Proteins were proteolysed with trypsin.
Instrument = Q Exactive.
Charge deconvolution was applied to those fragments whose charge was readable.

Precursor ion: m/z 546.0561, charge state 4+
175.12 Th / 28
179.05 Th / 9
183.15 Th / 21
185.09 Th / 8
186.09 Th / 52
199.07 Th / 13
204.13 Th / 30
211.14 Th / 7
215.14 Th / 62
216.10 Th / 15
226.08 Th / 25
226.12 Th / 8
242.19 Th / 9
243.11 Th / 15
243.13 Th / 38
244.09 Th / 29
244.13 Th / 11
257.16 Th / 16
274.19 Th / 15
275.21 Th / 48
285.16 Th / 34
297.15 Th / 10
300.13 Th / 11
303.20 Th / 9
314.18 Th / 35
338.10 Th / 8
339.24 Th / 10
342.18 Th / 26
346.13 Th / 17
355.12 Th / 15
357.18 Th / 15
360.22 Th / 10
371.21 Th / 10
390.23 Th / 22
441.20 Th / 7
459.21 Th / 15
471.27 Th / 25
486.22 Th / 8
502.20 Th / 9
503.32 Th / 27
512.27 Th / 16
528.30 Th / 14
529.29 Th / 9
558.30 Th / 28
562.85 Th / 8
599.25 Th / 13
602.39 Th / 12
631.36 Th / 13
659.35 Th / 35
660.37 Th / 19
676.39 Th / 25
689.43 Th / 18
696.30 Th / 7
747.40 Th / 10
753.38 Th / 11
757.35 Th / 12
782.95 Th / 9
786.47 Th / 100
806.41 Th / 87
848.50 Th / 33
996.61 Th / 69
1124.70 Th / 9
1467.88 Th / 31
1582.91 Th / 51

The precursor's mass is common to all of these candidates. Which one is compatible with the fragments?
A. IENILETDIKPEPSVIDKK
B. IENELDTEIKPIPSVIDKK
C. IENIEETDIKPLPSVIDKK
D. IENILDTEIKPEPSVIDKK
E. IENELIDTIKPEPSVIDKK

Option B: IENELDTEIKPIPSVIDKK. Matching the b and y ions to the spectrum gives 8 for A, 16 for B, 13 for C, 8 for D and 12 for E.

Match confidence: 0.99
Fragment annotation: 183.15: int(PI-CO), 185.09: int(PS), 211.14: int(PI), 215.14: a2, 216.10: int(EN-CO), 226.08: int(EN-H2O), 242.19: int(IK), 243.13: b2, 244.09: int(EN), 244.13: int(DK), 275.21: y2, 339.24: int(IKP), 346.13: int(DTE), 357.18: b3, 390.23: y3, 459.21: int(ELDT), 486.22: b4, 503.32: y4, 512.27: int(PSVID), 528.30: y14+++, 562.85: y10++, 602.39: y5, 689.43: y6, 782.95: y14-H2O++, 786.47: y7, 848.50: y15++, 996.61: y9, 1124.70: y10, 1467.88: y13, 1582.91: y14